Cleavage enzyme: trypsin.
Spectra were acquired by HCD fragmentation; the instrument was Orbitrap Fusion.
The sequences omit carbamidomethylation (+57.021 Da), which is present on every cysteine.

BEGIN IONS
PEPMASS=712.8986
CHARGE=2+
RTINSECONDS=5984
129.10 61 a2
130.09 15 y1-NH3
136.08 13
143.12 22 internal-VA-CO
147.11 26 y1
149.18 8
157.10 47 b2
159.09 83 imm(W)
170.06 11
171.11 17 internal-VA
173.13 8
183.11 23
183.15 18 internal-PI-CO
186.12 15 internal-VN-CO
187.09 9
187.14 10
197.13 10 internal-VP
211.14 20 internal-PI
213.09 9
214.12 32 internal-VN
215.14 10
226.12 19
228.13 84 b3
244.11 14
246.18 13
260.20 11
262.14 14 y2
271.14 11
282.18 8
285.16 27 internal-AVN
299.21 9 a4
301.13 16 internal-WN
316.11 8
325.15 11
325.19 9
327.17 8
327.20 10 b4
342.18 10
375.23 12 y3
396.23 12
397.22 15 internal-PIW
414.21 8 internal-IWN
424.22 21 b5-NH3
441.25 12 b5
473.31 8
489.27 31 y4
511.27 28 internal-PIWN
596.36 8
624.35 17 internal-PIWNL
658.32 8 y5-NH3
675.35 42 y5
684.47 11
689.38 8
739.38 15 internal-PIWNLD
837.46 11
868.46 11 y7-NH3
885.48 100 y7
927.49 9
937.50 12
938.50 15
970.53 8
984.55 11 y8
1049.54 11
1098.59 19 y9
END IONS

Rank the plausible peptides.
GVAVNVPIWNLDK
How sure: firm, 99%
Other contenders: none close

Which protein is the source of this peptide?
Pyruvate synthase (nifJ, D5RDA3), residues 690 to 702.